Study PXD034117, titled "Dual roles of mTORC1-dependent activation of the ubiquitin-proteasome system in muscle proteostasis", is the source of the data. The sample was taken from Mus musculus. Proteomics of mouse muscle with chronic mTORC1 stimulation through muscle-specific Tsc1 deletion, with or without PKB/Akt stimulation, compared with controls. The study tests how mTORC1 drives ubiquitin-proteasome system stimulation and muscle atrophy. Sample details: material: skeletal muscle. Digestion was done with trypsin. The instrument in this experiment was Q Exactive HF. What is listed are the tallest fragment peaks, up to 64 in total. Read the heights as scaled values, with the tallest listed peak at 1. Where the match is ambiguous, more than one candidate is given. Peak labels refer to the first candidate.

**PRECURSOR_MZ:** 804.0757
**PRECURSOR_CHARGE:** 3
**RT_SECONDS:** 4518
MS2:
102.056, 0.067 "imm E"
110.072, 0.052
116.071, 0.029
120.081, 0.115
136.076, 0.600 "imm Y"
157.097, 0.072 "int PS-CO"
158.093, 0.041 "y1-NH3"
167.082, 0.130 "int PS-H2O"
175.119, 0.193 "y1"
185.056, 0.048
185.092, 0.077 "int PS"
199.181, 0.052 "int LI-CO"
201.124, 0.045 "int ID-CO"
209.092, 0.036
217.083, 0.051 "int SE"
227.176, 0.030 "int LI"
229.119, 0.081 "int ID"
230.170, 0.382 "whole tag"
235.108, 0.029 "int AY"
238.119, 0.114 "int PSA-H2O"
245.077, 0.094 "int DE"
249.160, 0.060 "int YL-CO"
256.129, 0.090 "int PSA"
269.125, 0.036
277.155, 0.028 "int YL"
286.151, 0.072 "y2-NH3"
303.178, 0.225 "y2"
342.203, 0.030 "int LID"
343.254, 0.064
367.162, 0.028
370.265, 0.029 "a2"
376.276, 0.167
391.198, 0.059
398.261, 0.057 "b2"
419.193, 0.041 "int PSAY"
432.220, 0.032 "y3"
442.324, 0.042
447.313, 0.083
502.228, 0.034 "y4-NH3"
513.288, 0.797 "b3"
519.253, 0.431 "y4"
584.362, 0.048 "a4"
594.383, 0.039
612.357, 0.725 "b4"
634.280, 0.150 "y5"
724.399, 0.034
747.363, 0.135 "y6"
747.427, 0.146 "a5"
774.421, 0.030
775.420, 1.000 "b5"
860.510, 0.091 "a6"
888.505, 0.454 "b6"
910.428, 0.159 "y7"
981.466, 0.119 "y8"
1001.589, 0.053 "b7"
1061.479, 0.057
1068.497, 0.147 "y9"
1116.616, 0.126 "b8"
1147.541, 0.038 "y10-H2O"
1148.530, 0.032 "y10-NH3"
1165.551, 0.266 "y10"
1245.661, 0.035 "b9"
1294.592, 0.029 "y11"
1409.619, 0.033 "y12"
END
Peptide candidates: {"[+229.1629]-PADVYLIDEPSAYLDSEQR": "99%"}
Molecular formula: C104[13C]4H165N24[15N]O37
Theoretical neutral mass: 2409.1903 Da
Precursor mass error: +6.2 ppm
Matched intensity: 89%
Backbone bonds with an ion: 17 of 18
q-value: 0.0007
Protein: ATP-binding cassette sub-family E member 1 (Abce1, P61222)
Residues: 479-497
Taxon: Mus musculus
Observed mass: 2409.205 Da